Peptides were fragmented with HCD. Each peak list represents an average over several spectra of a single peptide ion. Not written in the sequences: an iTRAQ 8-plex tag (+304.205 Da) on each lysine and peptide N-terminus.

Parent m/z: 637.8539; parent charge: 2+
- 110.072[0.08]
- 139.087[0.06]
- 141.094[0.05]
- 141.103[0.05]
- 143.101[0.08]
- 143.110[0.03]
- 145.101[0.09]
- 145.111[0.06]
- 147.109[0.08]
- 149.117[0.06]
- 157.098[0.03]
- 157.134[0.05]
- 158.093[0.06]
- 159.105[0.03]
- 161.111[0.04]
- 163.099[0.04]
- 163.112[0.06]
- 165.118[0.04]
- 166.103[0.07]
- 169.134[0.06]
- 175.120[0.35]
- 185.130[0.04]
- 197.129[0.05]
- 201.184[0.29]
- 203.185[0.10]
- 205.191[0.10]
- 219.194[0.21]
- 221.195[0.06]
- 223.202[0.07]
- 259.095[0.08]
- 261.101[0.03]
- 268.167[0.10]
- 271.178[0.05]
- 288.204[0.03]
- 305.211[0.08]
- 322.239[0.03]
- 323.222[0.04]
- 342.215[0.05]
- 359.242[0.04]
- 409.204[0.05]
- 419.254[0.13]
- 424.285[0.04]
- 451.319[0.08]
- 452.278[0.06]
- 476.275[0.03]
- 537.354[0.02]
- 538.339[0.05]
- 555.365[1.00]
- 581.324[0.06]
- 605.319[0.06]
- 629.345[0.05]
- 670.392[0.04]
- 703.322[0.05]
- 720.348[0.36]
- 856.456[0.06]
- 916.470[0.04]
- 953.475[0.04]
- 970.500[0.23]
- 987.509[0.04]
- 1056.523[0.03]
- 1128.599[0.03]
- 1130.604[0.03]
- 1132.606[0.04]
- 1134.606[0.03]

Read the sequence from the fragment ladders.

A precursor at m/z 637.8539 with charge 2+ means a neutral mass of 1273.693 Da.

y series, C-terminal end first, starting from the mass of water plus a proton (19.018):
y1 175.120: +156.102 = R
y2 288.204: +113.084 = L/I
y3 359.242: +71.038 = A
y5 555.365: +196.123 = a gap (could be P + V, in either order)
y6 670.392: +115.027 = D
y 856.456: +186.064 = a gap (could be W, or A + D, or E + G, in either order)
From: last y ion; to: whole peptide (MH+); difference: 418.24 = N with the terminal +304.21

b series, N-terminal end first, starting from the mass of a proton (1.007):
b1 419.254: +418.247 = N with the terminal +304.21
b2 476.275: +57.021 = G
b3 605.319: +129.044 = E
b4 720.348: +115.029 = D
b6 916.470: +196.122 = a gap (could be P + V, in either order)
b7 987.509: +71.039 = A
Beyond the last b ion, up to the whole peptide (MH+, less water): 269.18 = a gap (could be L/I + R, in either order)

Reading, N- to C-terminus: NGED[196.122 Da]ALR (unresolved stretches are given as masses). L is written for L/I.

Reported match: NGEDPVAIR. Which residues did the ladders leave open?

- PV: calculated 196.121, observed 196.122
Its calculated mass is 1273.693 Da, and the precursor gives 1273.693.

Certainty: very strong
Peak assignments: 157.134 is internal-AI-CO | 158.093 is y1-NH3 | 169.134 is internal-PV-CO | 175.120 is y1 | 185.130 is internal-AI | 197.129 is internal-PV | 268.167 is internal-PVA | 271.178 is y2-NH3 | 288.204 is y2 | 305.211 is cleaved tag | 342.215 is y3-NH3 | 359.242 is y3 | 419.254 is b1 | 476.275 is b2 | 538.339 is y5-NH3 | 555.365 is y5 | 605.319 is b3 | 629.345 is p-NH3 2+ | 670.392 is y6 | 703.322 is b4-NH3 | 720.348 is b4 | 856.456 is y8 | 916.470 is b6 | 987.509 is b7